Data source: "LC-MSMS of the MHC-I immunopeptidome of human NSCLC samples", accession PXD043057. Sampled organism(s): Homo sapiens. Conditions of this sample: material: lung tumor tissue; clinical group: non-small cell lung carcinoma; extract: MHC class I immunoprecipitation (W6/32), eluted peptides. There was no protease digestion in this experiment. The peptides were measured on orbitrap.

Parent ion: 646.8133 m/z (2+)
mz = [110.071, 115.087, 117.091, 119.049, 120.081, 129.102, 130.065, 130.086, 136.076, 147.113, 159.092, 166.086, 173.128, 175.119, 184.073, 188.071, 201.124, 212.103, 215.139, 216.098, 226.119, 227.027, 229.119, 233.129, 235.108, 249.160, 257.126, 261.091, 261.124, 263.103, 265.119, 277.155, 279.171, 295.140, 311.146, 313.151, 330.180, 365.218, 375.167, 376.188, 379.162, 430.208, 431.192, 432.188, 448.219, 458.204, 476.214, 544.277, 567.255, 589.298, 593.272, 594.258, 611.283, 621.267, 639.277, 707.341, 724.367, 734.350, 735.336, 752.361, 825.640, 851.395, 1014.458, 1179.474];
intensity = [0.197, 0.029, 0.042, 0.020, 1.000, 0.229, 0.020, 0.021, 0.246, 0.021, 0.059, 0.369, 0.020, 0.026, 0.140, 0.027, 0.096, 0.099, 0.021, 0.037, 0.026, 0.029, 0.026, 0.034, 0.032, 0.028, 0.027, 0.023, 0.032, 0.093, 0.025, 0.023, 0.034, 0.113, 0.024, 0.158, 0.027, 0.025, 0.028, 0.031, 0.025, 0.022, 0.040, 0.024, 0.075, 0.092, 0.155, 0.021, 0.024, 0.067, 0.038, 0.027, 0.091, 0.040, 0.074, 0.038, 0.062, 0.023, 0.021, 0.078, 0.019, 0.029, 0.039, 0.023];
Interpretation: YPNTYIFDLF
Confidence in the match: very strong, 99%
Lower-ranked matches: none in contention
PTMs: none; Formula: C65H85N11O17; Explained intensity: 71%; Backbone bonds with an ion: 7 of 9; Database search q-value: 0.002; Taxon: Homo sapiens; Order taken from the database: Y1-P2, F7-D8
Peak identities: 120.08 F immonium | 166.09 y1 | 136.08 Y immonium | 313.15 internal-PNT | 476.21 b4 | 295.14 internal-PNT-H2O | 212.10 internal-PN | 201.12 internal-DL-CO | 263.10 internal-FD | 458.20 b4-H2O | 611.28 a5 | 752.36 b6 | 448.22 a4 | 639.28 b5 | 589.30 internal-PNTYI | 724.37 a6 | 621.27 b5-H2O | 1014.46 b8 | 216.10 internal-NT | 279.17 y2 | 233.13 a2 | 261.12 b2 | 235.11 internal-FD-CO | 376.19 y3-H2O | 375.17 b3 | 249.16 internal-YI-CO | 229.12 internal-DL | 265.12 internal-TY | 379.16 internal-NTY | 277.16 internal-YI | 734.35 b6-H2O | 735.34 b6-NH3